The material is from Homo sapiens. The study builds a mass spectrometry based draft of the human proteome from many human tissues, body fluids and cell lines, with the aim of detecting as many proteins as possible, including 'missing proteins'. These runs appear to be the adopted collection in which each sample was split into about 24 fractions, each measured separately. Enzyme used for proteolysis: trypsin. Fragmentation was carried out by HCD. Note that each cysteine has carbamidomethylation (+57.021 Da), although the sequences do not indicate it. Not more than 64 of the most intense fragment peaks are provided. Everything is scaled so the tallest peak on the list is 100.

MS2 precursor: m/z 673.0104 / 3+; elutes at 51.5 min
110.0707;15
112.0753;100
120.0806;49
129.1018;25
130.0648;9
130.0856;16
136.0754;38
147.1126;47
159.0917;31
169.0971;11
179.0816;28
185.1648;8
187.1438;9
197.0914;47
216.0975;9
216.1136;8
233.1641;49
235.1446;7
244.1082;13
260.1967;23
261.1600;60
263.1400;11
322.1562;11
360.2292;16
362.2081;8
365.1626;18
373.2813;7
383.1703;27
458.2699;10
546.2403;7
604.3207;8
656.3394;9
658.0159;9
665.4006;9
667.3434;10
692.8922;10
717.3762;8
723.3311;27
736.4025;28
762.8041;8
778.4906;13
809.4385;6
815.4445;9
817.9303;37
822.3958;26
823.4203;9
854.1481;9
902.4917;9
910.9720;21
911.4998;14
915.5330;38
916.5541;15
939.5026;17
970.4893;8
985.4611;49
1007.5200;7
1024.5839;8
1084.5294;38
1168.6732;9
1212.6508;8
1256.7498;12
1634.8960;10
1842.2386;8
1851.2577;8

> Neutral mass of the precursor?
2016.009 Da [(m/z − 1.00728) × 3].

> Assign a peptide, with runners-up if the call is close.
- [Acetyl]-PGWYSQGNAVHLYELLK [0.99]

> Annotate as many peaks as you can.
147.11 -> y1, 260.20 -> y2, 373.28 -> y3, 187.14 -> y3++, 915.53 -> y7, 458.27 -> y7++, 692.89 -> y12++, 736.40 -> y13++, 817.93 -> y14++, 910.97 -> y15++, 197.09 -> b2, 383.17 -> b3, 546.24 -> b4, 129.10 -> y1-H2O, 130.09 -> y1-NH3, 179.08 -> b2-H2O, 365.16 -> b3-H2O, 112.08 -> a1, 169.10 -> a2, 667.34 -> precursor-NH3+++, 216.10 -> SQ internal, 216.11 -> GW-CO internal, 244.11 -> GW internal, 110.07 -> H immonium, 136.08 -> Y immonium, 159.09 -> W immonium

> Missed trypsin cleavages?
It has none.

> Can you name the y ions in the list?
y1, y2, y3, y7, y12, y13, y14 and y15.

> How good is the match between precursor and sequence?
Error -0.6 ppm vs. calculated m/z 673.0108.

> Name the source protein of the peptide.
5'-nucleotidase domain-containing protein 1 (NT5DC1, Q5TFE4), residues 282 to 298.